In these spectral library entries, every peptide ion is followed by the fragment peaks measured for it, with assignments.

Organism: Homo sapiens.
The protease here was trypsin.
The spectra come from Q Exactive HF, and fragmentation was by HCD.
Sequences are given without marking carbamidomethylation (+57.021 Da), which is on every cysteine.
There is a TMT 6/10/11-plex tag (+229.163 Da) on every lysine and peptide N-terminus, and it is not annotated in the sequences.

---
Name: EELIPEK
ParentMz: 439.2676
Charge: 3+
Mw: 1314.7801
peak_list:
- [488.255, 1000, "b2"]
- [136.076, 946]
- [656.351, 925]
- [230.176, 873]
- [329.245, 799]
- [547.360, 746]
- [384.296, 740]
- [376.276, 668, "y1"]
- [601.340, 445, "b3"]
- [301.250, 438]
- [230.170, 407, "intact tag"]
- [120.081, 374]
- [505.318, 339, "y2"]
- [602.371, 308, "y3"]
- [541.325, 260]
- [491.303, 255]
- [588.356, 253]
- [460.260, 241, "a2"]
- [522.267, 217]
- [359.212, 211, "b1"]
- [573.345, 208, "a3"]
- [472.297, 182]
- [115.087, 165]
- [616.352, 144]
- [683.393, 131]
- [301.689, 128, "y3 2+"]
- [294.681, 120]
- [119.049, 119]
- [176.166, 114]
- [143.082, 99]
- [328.114, 95]
- [751.421, 93]
- [432.265, 93]
- [199.108, 91]
- [343.254, 91]
- [331.217, 90, "a1"]
- [175.119, 89]
- [598.341, 87]
- [425.214, 76]
- [188.166, 75]
- [487.308, 74, "y2-H2O"]
- [584.366, 69, "y3-H2O"]
- [315.259, 68]
- [546.357, 59]
- [383.292, 59]
- [223.108, 56]
- [560.291, 55]
- [655.397, 51]
- [328.242, 50]
- [471.294, 47]
- [433.297, 43]
- [229.173, 42]
- [389.227, 42]
- [213.087, 42]
- [185.092, 41]
- [173.150, 40]
- [682.388, 40]
- [655.348, 38]
- [158.093, 36]
- [569.351, 33]
- [366.273, 33]
- [487.253, 33]
- [714.424, 32, "b4"]
- [444.302, 32]
Chance of being right: 95%

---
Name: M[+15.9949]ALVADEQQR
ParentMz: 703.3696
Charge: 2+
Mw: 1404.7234
peak_list:
- [671.370, 1000, "precursor-CH4SO 2+"]
- [560.279, 818, "y4"]
- [230.170, 652, "intact tag"]
- [782.461, 560, "b6-CH4SO"]
- [497.328, 464, "b3-CH4SO"]
- [1184.606, 405]
- [596.397, 403, "b4-CH4SO"]
- [175.119, 366, "y1"]
- [1029.532, 334, "y9"]
- [384.244, 280, "b2-CH4SO"]
- [1186.616, 264]
- [1183.606, 237]
- [431.236, 233, "y3"]
- [667.434, 199, "b5-CH4SO"]
- [313.207, 195]
- [636.331, 189]
- [958.495, 175, "y8"]
- [845.411, 170, "y7"]
- [911.503, 165, "b7-CH4SO"]
- [1112.569, 158]
- [746.343, 149, "y6"]
- [285.212, 145]
- [230.176, 140]
- [286.151, 132, "y2-NH3"]
- [158.092, 124, "y1-NH3"]
- [469.334, 124]
- [240.098, 107]
- [1027.518, 105]
- [188.159, 90]
- [356.250, 83]
- [380.157, 80]
- [899.422, 74]
- [116.071, 73]
- [485.246, 72]
- [561.327, 72, "b3"]
- [110.072, 71]
- [568.402, 67]
- [269.124, 67]
- [1039.561, 66, "b8-CH4SO"]
- [377.206, 66, "b1"]
- [330.234, 64]
- [542.269, 64, "y4-H2O"]
- [675.305, 62, "y5"]
- [268.140, 61]
- [303.177, 61, "y2"]
- [112.087, 60, "imm R-NH3"]
- [448.243, 59, "b2"]
- [443.318, 56]
- [1166.581, 54]
- [226.119, 51]
- [388.239, 51]
- [115.087, 50]
- [187.071, 49]
- [245.077, 48]
- [203.183, 47]
- [487.308, 47]
- [486.324, 47]
- [643.342, 45]
- [186.153, 45]
- [660.395, 45, "b4"]
- [176.160, 45]
- [396.199, 45]
- [846.460, 45, "b6"]
- [209.077, 43]
Chance of being right: 99%

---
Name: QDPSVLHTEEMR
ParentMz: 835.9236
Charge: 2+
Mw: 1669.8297
peak_list:
- [473.255, 1000, "b2"]
- [1198.588, 938, "y10"]
- [230.170, 450, "intact tag"]
- [110.072, 276, "imm H"]
- [306.159, 274, "y2"]
- [358.228, 267, "b1"]
- [869.493, 242, "b6"]
- [756.409, 209, "b5"]
- [175.119, 198, "y1"]
- [330.233, 190, "a1"]
- [728.414, 116, "a5"]
- [401.271, 108]
- [657.340, 105, "b4"]
- [435.202, 104, "y3"]
- [1180.577, 98, "y10-H2O"]
- [268.129, 93]
- [802.351, 92, "y6"]
- [1516.714, 78]
- [185.092, 76, "int(PS)"]
- [686.451, 76]
- [173.150, 75]
- [915.435, 73, "y7"]
- [239.114, 71, "int(HT)"]
- [158.092, 70, "y1-NH3"]
- [1181.566, 69, "y10-NH3"]
- [665.292, 68, "y5"]
- [251.150, 67, "int(LH)"]
- [534.303, 63, "int(PSVLH)"]
- [247.197, 63]
- [230.176, 56]
- [1154.560, 55]
- [1513.707, 53]
- [893.435, 52]
- [188.160, 51]
- [617.340, 51]
- [343.729, 50]
- [785.324, 49, "y6-NH3"]
- [186.153, 49]
- [497.199, 48, "int(HTEE)"]
- [841.498, 46, "a6"]
- [284.160, 46, "int(PSV)"]
- [1156.664, 45]
- [639.330, 43, "b4-H2O"]
- [289.133, 43, "y2-NH3"]
- [506.309, 40]
- [1515.717, 39]
- [1313.616, 38, "y11"]
- [339.166, 38]
- [472.252, 38]
- [133.174, 37]
- [1024.477, 37]
- [1138.558, 36]
- [503.779, 34, "b7 2+"]
- [221.103, 34, "int(HT-H2O)"]
- [628.239, 34]
- [360.140, 33, "int(TEE)"]
- [176.160, 33]
- [266.150, 33, "int(PSV-H2O)"]
- [1014.504, 32, "y8"]
- [174.070, 32]
- [286.139, 32]
- [479.188, 31]
- [564.244, 31, "y4"]
- [231.097, 30, "int(TE)"]
Chance of being right: 99%